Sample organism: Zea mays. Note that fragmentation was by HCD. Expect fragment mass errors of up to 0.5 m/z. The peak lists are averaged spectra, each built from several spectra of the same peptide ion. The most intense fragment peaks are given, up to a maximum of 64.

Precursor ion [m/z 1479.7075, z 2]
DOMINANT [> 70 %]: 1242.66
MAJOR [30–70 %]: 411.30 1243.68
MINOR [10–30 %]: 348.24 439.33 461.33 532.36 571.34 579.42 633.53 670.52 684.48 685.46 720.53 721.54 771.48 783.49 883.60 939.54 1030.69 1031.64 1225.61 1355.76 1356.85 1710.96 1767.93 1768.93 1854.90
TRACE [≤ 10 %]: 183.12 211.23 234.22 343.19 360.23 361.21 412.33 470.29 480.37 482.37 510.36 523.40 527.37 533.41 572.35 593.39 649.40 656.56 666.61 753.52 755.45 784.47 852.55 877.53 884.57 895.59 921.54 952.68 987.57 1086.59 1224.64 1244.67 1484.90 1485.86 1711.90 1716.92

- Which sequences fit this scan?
  VPLEAC(cam)LSSFSGPEEIPDFYSTALNSK (prob. 99%)

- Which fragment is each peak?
  1242.66: y11, 1243.68: y11 iso1, 411.30: a4, 720.53: y7, 1030.69: y9, 883.60: y8, 532.36: y5, 348.24: y3, 1768.93: y16 iso1, 1355.76: y12, 439.33: b4, 783.49: b7, 1767.93: y16, 633.53: y6, 670.52: b6, 721.54: y7 iso1, 939.54: b9-H2O, 461.33: y4, 1710.96: y15, 1854.90: y17, 1356.85: y12 iso1, 1031.64: y9 iso1, 510.36: b5, 234.22: y2, 482.37: a5, 884.57: y8 iso1, 755.45: a7, 1711.90: y15 iso1, 1716.92: b16, 1484.90: y13, 1485.86: y13 iso1, 852.55: b8-H2O, 1086.59: b10-H2O, 533.41: y5 iso1, 784.47: b7 iso1, 1224.64: y11-H2O

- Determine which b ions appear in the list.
  b4, b5, b6, b7 and b16.

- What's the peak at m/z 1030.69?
  m/z 1030.69 is identified as y9, representing the last 9 residues (FYSTALNSK), charge 1+.